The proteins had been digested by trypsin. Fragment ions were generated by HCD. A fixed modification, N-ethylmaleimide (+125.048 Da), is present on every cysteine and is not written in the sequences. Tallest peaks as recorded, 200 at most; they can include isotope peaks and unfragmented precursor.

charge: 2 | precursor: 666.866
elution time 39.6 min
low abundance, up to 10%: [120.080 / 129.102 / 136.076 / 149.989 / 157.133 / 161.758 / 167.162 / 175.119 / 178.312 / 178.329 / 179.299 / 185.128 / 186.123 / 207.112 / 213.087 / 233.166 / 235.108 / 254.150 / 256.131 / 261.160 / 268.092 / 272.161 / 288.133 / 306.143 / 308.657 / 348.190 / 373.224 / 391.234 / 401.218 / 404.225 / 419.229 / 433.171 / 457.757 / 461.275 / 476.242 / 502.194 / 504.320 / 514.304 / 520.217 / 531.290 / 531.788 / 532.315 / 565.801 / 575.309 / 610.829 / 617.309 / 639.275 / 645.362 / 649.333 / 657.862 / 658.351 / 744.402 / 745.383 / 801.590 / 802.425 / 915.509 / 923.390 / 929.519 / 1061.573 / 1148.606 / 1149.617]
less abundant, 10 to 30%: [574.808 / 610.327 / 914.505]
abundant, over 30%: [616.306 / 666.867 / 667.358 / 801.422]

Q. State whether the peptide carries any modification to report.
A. None to report.

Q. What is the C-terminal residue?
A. R, arginine.

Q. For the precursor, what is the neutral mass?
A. Mass (neutral) 1331.717 Da, computed as (m/z − 1.00728) × 2.

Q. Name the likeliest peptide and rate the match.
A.
1. IASFIGKPDATGR: almost certain, 99%

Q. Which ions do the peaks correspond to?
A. Imm-F = 120.080, a2 = 157.133, y1 = 175.119, b2 = 185.128, int GK = 186.123, int SF-CO = 207.112, int PD = 213.087, int FI-CO = 233.166, int SF = 235.108, b3-H2O = 254.150, int FI = 261.160, b3 = 272.161, int ASF-H2O = 288.133, int ASF = 306.143, y6++ = 308.657, int SFI = 348.190, a4 = 391.234, y8++ = 401.218, y4 = 404.225, b4 = 419.229, y9++ = 457.757, a5 = 504.320, b5-H2O = 514.304, y10++ = 531.290, y10++ isotope = 531.788, b5 = 532.315, y11-H2O++ = 565.801, y11++ = 574.808, y11++ isotope = 575.309, y12++ = 610.327, y12++ isotope = 610.829, y6 = 616.306, y6 isotope = 617.309, parent-H2O++ = 657.862, parent-NH3++ = 658.351, parent++ = 666.867, y7 = 744.402, y8 = 801.422, y8 isotope = 802.425, y9 = 914.505, y9 isotope = 915.509, b9 = 929.519, y10 = 1061.573, y11 = 1148.606, y11 isotope = 1149.617

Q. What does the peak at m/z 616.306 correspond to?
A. mz=616.306; ion=y6; description=the last 6 residues (PDATGR), charge 1+

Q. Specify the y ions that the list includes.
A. y1, y4, y6, y7, y8, y9, y10, y11 and y12.

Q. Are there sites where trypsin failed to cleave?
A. No missed cleavages.

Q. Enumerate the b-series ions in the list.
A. b2, b3, b4, b5 and b9.